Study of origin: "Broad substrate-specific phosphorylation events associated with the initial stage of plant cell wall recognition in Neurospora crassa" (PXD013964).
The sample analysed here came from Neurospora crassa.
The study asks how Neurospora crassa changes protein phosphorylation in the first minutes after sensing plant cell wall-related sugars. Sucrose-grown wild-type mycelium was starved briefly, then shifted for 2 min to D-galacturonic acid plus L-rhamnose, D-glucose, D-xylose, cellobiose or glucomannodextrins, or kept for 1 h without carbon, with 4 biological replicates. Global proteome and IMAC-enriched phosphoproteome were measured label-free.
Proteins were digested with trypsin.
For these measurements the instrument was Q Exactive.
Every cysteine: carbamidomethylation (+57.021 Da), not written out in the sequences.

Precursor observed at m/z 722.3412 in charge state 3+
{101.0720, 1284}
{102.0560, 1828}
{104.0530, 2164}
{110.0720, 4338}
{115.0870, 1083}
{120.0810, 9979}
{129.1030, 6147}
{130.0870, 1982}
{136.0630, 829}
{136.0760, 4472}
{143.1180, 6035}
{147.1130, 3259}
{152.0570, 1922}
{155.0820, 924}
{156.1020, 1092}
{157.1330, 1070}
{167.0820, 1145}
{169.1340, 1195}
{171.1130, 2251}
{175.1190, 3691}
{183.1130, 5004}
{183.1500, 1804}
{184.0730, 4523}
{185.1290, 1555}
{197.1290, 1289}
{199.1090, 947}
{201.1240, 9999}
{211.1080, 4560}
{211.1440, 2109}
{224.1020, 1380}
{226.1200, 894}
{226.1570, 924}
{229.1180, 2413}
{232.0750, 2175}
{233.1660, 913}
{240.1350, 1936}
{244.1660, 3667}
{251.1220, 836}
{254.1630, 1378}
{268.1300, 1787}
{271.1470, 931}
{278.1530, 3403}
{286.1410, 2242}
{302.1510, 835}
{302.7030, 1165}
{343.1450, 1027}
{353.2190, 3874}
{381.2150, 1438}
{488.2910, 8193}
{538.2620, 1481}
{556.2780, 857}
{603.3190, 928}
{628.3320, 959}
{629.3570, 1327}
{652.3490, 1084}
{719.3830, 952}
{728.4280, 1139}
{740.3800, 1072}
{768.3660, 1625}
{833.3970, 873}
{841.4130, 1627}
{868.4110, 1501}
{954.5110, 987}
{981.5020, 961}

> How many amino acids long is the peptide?
Number of residues: 19.

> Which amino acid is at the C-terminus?
The residue is lysine (K).

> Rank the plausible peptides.
EVGIACLS(ph)PGFITHDPLMK
Match confidence: firm, 99%
Runners-up: n/a

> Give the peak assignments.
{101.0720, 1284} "none"
{102.0560, 1828} "a1"
{104.0530, 2164} "imm(M)"
{110.0720, 4338} "imm(H)"
{115.0870, 1083} "none"
{120.0810, 9979} "imm(F)"
{129.1030, 6147} "y1-H2O"
{130.0870, 1982} "y1-NH3"
{136.0630, 829} "none"
{136.0760, 4472} "none"
{143.1180, 6035} "int. GI-CO"
{147.1130, 3259} "y1"
{152.0570, 1922} "none"
{155.0820, 924} "int. PG"
{156.1020, 1092} "none"
{157.1330, 1070} "int. IA-CO"
{167.0820, 1145} "none"
{169.1340, 1195} "none"
{171.1130, 2251} "int. GI"
{175.1190, 3691} "none"
{183.1130, 5004} "none"
{183.1500, 1804} "int. PL-CO"
{184.0730, 4523} "none"
{185.1290, 1555} "int. IA"
{197.1290, 1289} "none"
{199.1090, 947} "none"
{201.1240, 9999} "a2"
{211.1080, 4560} "b2-H2O"
{211.1440, 2109} "int. PL"
{224.1020, 1380} "none"
{226.1200, 894} "none"
{226.1570, 924} "none"
{229.1180, 2413} "b2"
{232.0750, 2175} "int. AC"
{233.1660, 913} "none"
{240.1350, 1936} "none"
{244.1660, 3667} "none"
{251.1220, 836} "none"
{254.1630, 1378} "none"
{268.1300, 1787} "b3-H2O"
{271.1470, 931} "none"
{278.1530, 3403} "y2"
{286.1410, 2242} "b3"
{302.1510, 835} "int. PGF"
{302.7030, 1165} "none"
{343.1450, 1027} "none"
{353.2190, 3874} "none"
{381.2150, 1438} "b4-H2O"
{488.2910, 8193} "y4"
{538.2620, 1481} "none"
{556.2780, 857} "none"
{603.3190, 928} "y5"
{628.3320, 959} "y11++"
{629.3570, 1327} "none"
{652.3490, 1084} "none"
{719.3830, 952} "y13-H3PO4++"
{728.4280, 1139} "none"
{740.3800, 1072} "y6"
{768.3660, 1625} "y13++"
{833.3970, 873} "none"
{841.4130, 1627} "y7"
{868.4110, 1501} "none"
{954.5110, 987} "y8"
{981.5020, 961} "none"

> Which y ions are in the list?
y1, y2, y4, y5, y6, y7, y8, y11 and y13.

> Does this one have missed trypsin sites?
Zero.

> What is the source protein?
Uncharacterized protein (NCU00420, U9WH02), residues 157 to 175.